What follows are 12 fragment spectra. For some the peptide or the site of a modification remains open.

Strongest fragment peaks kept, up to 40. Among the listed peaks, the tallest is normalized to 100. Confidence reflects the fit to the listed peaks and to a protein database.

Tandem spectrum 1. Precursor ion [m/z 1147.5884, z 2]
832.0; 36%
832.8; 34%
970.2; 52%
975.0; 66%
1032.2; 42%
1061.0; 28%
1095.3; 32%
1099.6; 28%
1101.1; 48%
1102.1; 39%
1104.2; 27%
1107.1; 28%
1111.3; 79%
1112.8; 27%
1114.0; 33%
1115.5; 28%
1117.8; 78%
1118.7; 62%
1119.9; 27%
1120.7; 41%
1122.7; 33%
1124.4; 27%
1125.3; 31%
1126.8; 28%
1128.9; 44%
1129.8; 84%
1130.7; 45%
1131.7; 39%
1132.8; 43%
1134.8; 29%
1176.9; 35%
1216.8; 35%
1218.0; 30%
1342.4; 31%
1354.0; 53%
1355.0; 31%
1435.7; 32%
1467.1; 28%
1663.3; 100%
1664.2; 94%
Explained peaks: {"y11": 1117.8, "y12 +V": 1216.8, "y13 +H": 1354.0, "y14 +I": 1467.1, "y16 +PV": 1663.3, "y19 2+ +GEV": 975.0, "y20 2+ +D": 1032.2, "b11": 1176.9, "y11 13C": 1118.7, "y13 13C": 1355.0, "y16 13C": 1664.2}
Sequences that fit:
#1 TEDGEVPVIHVAELDTAEGIAK picked at isotope +1, probability 80%
#2 other, probability 20%

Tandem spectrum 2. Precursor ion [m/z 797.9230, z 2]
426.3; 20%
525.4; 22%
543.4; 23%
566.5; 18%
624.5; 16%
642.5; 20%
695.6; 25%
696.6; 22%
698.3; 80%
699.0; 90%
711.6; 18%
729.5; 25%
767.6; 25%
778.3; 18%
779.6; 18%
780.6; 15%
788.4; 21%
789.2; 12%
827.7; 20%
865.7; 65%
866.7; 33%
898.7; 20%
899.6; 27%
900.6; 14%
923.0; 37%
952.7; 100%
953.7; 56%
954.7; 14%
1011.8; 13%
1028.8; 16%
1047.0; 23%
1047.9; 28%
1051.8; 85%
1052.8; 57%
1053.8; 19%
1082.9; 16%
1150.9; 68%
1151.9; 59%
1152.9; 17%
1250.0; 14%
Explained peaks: {"y4": 566.5, "y5 +E": 695.6, "y7 +GL": 865.7, "y8 +S": 952.7, "y9 +V": 1051.8, "y10 +V": 1150.9, "y11 +V": 1250.0, "b6": 543.4, "b7 +V": 642.5, "b8 +S": 729.5, "b10 +GL": 899.6, "b11 +E": 1028.8, "b6-H2O": 525.4, "b7-H2O": 624.5, "b8-H2O": 711.6, "y7 13C": 866.7, "b10 13C": 900.6, "y8 13C": 953.7, "y9 13C": 1052.8, "y10 13C": 1151.9}
Sequences that fit:
#1 ESGAVVVSGLEMFIR picked at isotope +1, probability 99%
Monoisotopic mass: 1592.8232 Da

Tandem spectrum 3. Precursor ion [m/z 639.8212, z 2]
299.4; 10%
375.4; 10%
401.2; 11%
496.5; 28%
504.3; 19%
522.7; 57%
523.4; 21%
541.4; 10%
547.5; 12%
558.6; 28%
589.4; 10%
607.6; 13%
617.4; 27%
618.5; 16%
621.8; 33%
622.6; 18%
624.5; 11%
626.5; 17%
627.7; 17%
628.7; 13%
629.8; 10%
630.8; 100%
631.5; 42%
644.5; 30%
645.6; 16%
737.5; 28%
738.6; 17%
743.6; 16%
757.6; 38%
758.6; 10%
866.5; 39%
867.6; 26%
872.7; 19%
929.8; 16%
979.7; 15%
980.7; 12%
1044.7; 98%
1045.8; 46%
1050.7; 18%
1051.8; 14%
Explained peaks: {"y3 +SIR": 375.4, "y5 +TA": 547.5, "y6 +P": 644.5, "y7 +L": 757.6, "y8 +D": 872.7, "y9 +G": 929.8, "y10 +N[+0.9840]": 1044.7, "y11 2+ +A": 558.6, "y6-H2O": 626.5, "b5-H2O": 504.3, "b6-H2O": 617.4, "precursor-H2O 2+": 630.8, "y6 13C": 645.6, "y7 13C": 758.6, "y10 13C": 1045.8}
Sequences that fit:
#1 YAN[+0.9840]GDLPTASIR, probability 50%
#2 YAN[+0.9840]GDIPTASIR, probability 50%

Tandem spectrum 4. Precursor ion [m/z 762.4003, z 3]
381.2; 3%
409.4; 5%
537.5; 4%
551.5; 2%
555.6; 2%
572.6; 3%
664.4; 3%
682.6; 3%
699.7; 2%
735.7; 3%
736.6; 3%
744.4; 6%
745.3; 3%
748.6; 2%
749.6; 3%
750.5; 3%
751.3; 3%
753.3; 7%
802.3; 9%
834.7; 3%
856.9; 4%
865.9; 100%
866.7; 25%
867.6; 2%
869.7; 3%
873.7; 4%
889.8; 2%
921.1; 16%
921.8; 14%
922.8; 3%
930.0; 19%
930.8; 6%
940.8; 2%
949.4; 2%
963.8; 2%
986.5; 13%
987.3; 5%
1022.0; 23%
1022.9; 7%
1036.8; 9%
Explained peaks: {"y15 2+": 865.9, "y17 2+ +LQ": 986.5, "y18 2+ +A": 1022.0}
Sequences that fit:
#1 ELALQPDHPDVEAIYVALYK picked at isotope +1, probability 35%
#2 ELALQ[+0.9840]PDHPDVEAIYVALYK, probability 10%
#3 other, probability 55%

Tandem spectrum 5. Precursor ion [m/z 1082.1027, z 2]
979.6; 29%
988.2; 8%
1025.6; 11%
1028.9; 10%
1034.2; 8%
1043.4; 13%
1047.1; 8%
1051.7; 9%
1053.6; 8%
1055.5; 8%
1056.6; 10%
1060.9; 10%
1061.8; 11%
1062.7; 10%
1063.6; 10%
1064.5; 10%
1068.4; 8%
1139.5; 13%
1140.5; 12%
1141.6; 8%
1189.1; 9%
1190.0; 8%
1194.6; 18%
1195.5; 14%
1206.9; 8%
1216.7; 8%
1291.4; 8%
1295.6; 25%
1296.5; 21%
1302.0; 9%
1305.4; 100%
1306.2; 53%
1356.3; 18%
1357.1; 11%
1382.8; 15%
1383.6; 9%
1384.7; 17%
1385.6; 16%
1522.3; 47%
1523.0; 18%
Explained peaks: {"y9": 1025.6}
Sequences that fit:
#1 LQLDYLDLYLIHFPVATK picked at isotope +1, probability 55%
#2 other, probability 45%

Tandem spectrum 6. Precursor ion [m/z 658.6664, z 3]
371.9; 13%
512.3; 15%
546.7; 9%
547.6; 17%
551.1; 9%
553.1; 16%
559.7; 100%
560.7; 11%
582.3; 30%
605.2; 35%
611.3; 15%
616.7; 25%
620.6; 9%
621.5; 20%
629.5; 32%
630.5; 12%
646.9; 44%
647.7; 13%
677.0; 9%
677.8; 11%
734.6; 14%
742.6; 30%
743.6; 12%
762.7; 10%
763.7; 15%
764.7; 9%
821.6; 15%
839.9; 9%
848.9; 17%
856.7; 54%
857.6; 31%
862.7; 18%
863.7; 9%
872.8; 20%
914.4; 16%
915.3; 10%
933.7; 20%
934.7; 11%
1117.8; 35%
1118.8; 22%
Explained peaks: {"y5": 621.5, "y6 +I": 734.6, "y7 +Q": 862.7, "y8 +A": 933.7, "y10 +PS": 1117.8, "y10 2+": 559.7, "y11 2+ +N": 616.7, "b6": 629.5, "b7 +L": 742.6, "b7 2+": 371.9, "b8 +N": 856.7, "b12 2+": 620.6, "b13 2+ +I": 677.0, "b17 2+": 914.4, "b11-H2O 2+": 547.6, "b16-H2O 2+": 839.9, "b6 13C": 630.5, "b7 13C": 743.6, "b8 13C": 857.6, "y7 13C": 863.7, "y8 13C": 934.7, "y10 13C": 1118.8}
Sequences that fit:
#1 HFSSVALNPSAQIEDVMK picked at isotope +1, probability 90%
Monoisotopic mass: 1971.9724 Da

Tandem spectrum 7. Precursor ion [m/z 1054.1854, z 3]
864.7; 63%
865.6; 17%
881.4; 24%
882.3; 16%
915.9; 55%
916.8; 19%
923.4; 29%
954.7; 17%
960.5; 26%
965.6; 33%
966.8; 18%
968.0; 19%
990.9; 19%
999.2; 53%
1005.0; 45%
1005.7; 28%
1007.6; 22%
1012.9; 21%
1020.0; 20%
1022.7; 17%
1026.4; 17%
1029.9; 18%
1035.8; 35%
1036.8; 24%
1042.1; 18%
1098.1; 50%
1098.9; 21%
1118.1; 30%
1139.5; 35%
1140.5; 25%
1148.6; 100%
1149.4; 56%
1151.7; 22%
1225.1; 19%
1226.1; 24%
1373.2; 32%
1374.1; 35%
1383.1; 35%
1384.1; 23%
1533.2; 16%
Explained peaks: {"y8": 864.7, "y9 +T": 965.6, "y10 +W": 1151.7, "b18 2+": 1005.0, "b19 2+ +W": 1098.1, "b20 2+ +T": 1148.6, "b22 2+ +PG": 1226.1, "b27 3+": 999.2, "y8 13C": 865.6, "y9 13C": 966.8}
Sequences that fit:
#1 KLALHGGHYSFVTGTFQ[+0.9840]YWTPGSDKVDF picked at isotope +1, probability 50%
#2 KLALHGGHYSFVTGTFQYWTPGSDKVDF picked at isotope +2, probability 10%
#3 other, probability 40%

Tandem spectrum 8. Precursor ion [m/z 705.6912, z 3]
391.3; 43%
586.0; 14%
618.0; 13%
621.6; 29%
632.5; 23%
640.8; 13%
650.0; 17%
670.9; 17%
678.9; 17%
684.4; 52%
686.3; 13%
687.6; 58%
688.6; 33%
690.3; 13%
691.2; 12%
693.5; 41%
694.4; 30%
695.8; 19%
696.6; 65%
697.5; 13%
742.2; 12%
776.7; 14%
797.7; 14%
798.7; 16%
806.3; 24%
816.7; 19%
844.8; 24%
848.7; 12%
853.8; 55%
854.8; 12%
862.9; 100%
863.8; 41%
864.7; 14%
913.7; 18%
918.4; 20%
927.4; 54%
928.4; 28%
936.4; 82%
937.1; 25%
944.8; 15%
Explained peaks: {"y3 +FPK": 391.3, "y5 +QL": 632.5, "y7 +IA": 816.7, "y9 +GA": 944.8, "b10": 927.4, "b13 2+ +GDA": 586.0, "b15 2+ +GA": 650.0, "b17 2+ +IA": 742.2, "b18 2+ +Q": 806.3, "b19 2+ +L": 862.9, "b20 2+ +F": 936.4, "b10 13C": 928.4}
Sequences that fit:
#1 VEHGSSTSAAGDAGAIAQLFPK picked at isotope +1, probability 60%
#2 other, probability 40%

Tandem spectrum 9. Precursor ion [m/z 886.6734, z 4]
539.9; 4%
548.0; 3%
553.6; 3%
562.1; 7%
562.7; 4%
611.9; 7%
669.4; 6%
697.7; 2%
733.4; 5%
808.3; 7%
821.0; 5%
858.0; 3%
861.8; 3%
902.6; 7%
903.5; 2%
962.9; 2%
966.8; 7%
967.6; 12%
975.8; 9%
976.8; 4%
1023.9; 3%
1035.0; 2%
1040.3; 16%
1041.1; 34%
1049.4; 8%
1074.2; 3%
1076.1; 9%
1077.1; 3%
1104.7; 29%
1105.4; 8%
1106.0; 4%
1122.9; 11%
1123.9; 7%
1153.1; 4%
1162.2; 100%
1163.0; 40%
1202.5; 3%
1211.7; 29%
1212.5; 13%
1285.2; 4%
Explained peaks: no assignments
Sequences that fit: no peptide assigned

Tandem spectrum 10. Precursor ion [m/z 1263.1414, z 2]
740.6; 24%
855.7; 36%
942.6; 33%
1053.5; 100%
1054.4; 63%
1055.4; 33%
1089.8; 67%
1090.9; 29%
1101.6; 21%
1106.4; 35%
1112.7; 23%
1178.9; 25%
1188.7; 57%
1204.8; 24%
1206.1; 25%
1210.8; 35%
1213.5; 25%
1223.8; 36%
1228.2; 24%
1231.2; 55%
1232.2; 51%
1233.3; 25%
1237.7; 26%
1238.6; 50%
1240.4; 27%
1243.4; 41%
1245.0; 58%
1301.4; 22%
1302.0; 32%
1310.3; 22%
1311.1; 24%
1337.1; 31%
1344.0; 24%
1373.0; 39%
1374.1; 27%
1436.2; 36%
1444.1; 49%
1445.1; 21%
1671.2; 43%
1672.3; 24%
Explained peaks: {"y6": 740.6, "y7 +D": 855.7, "y8 +S": 942.6, "y9 +F": 1089.8, "y10 +V": 1188.7, "y11 +L": 1302.0, "y12 +A": 1373.0, "y13 +A": 1444.1, "y16 +GAV": 1671.2, "b15": 1223.8, "b16 +L": 1337.1, "b17 +V": 1436.2, "b15-H2O": 1206.1, "y9 13C": 1090.9, "y12 13C": 1374.1, "y13 13C": 1445.1, "y16 13C": 1672.3}
Sequences that fit:
#1 GDIVANAAAAGAVAALVFSDPFDYAK picked at isotope +1, probability 90%
Monoisotopic mass: 2523.2646 Da

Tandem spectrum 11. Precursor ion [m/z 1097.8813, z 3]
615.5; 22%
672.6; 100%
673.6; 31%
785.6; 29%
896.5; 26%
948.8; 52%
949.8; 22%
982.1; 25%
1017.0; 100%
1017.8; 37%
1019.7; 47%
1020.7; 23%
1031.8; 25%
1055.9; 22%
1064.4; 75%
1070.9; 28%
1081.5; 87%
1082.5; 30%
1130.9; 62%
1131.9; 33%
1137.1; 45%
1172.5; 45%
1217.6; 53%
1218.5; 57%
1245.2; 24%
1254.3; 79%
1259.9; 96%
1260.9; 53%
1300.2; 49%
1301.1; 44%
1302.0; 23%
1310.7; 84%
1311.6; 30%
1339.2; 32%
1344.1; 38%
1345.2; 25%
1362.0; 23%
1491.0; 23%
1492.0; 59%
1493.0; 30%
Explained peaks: {"y5": 615.5, "y6 +G": 672.6, "y7 +L": 785.6, "y8 +Y": 948.8, "y9 +A": 1019.7, "y18 2+": 1017.0, "y19 2+ +E": 1081.5, "b10": 1031.8, "b11 +V": 1130.9, "b21 2+": 1137.1, "b23 2+ +AY": 1254.3, "b24 2+ +L": 1310.7, "b25 2+ +G": 1339.2, "b23-H2O 2+": 1245.2, "b12 or y23 2+": 1259.9, "y6 13C": 673.6, "y8 13C": 949.8, "y9 13C": 1020.7, "b11 13C": 1131.9}
Sequences that fit:
#1 LQQGVTFSGLVEPEDDSLDQ[+0.9840]LAYLGPELEK, probability 75%
#2 other, probability 25%

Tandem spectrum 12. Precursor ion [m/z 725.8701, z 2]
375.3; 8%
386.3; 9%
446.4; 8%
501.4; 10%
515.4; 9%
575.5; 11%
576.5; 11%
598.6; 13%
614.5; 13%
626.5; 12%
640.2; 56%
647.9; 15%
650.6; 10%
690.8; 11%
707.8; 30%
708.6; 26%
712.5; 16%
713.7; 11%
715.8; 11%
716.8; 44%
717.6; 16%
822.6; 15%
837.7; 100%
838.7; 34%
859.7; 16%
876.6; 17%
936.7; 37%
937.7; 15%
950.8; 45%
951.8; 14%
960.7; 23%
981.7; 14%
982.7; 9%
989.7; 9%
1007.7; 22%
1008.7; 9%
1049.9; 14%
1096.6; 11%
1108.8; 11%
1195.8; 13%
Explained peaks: {"y3 +SIR": 375.3, "y4 +A": 446.4, "y6 +GF": 650.6, "y8 +N[+0.9840]G": 822.6, "y9 +N": 936.7, "y10 +A": 1007.7, "y11 +T": 1108.8, "y12 +S": 1195.8, "y12 2+": 598.6, "b6": 515.4, "y5-NH3": 576.5, "y10-H2O": 989.7, "precursor-H2O 2+": 716.8, "y9 13C": 937.7, "y10 13C": 1008.7}
Sequences that fit:
#1 GVVSTANN[+0.9840]GGFASIR, probability 95%
Monoisotopic mass: 1449.7212 Da

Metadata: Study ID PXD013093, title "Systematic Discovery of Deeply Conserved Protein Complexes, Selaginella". Species sampled: Selaginella moellendorffii. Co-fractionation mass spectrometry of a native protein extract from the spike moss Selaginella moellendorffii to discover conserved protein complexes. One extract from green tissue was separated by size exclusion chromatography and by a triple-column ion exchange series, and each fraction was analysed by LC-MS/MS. Peptides were generated by digestion with trypsin. Mass spectrometer used: Orbitrap Fusion Lumos. Fragments were measured at unit resolution, so match them within 0.5 m/z.